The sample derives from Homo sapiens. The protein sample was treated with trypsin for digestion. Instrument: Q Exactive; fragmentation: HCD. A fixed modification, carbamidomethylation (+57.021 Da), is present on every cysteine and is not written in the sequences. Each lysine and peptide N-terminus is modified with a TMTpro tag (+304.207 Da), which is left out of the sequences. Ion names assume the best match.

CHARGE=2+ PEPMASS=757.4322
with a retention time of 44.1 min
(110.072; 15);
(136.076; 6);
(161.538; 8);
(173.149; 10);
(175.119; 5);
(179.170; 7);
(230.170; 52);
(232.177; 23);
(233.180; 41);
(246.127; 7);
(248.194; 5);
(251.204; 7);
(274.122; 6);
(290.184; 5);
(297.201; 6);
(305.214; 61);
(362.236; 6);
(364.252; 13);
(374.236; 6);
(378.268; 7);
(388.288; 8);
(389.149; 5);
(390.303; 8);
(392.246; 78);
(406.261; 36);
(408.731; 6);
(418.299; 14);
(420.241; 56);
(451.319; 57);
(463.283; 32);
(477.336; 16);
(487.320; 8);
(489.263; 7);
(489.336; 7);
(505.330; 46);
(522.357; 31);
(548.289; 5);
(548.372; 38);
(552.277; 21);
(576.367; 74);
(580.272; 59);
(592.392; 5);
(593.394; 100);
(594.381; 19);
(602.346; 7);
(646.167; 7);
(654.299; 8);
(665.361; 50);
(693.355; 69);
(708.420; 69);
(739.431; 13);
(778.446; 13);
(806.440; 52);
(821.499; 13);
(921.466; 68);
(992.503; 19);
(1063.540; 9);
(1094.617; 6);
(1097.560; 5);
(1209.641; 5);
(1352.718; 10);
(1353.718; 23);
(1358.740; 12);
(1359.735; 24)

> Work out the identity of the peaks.
451.319 (y1) | 522.357 (y2) | 593.394 (y3) | 708.420 (y4) | 821.499 (y5) | 1094.617 (y7) | 420.241 (b1) | 580.272 (b2) | 693.355 (b3) | 806.440 (b4) | 921.466 (b5) | 992.503 (b6) | 1063.540 (b7) | 505.330 (y2-NH3) | 576.367 (y3-NH3) | 392.246 (a1) | 552.277 (a2) | 665.361 (a3) | 778.446 (a4) | 246.127 (internal CL-CO) | 274.122 (internal CL) | 305.214 (tag ion)

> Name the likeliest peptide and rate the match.
DCLIN[Deamidated]AAK
Chance of being right: 0.99

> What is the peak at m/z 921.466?
The ion b5 accounts for m/z 921.466: the first 5 residues (DCLIN), charge 1+.